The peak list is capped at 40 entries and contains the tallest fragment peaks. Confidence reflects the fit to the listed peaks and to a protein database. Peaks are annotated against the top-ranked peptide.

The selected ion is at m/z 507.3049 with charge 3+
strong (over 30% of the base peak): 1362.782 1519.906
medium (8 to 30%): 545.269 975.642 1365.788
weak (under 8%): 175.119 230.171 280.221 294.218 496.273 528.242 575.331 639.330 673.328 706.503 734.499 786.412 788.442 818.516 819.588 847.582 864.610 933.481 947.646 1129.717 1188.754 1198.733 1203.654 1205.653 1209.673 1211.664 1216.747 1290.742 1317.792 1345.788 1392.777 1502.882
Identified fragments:
mz,ion
175.12,y1 +R
545.27,y5
673.33,y6 +Q
786.41,y7 +L
933.48,y8 +F
294.22,b1 2+ +(tmt)-K(tmt)
734.50,b2 +F
847.58,b3 +L
975.64,b4 +Q
1129.72,b6 +PG
1216.75,b7 +S
1345.79,b8 +Q(deam)
528.24,y5-NH3
1198.73,b7-H2O
706.50,a2
819.59,a3
947.65,a4
1188.75,a7
1317.79,a8
1519.91,parent
230.17,whole tag
First choice: (tmt)-K(tmt)FLQPGSQ(deam)R
ID confidence: 0.99
Next best: none found
Molecular formula: C63[13C]8H116N16[15N]2O18 | Mass error: +0.3 ppm | Matched intensity: 72% | Bond coverage: 7 of 8 | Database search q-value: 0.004 | Neutral mass: 1518.893 Da | Residues the ladder does not order: P5-G6

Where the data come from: Organism: Mus musculus. Sample conditions: strain: C57BL/6J background; material: liver; tmt channels: wild type and ob/ob mouse livers. The proteins were cleaved with trypsin. Measured on Orbitrap Fusion Lumos. Note that fragments of known charge are reported as if singly charged.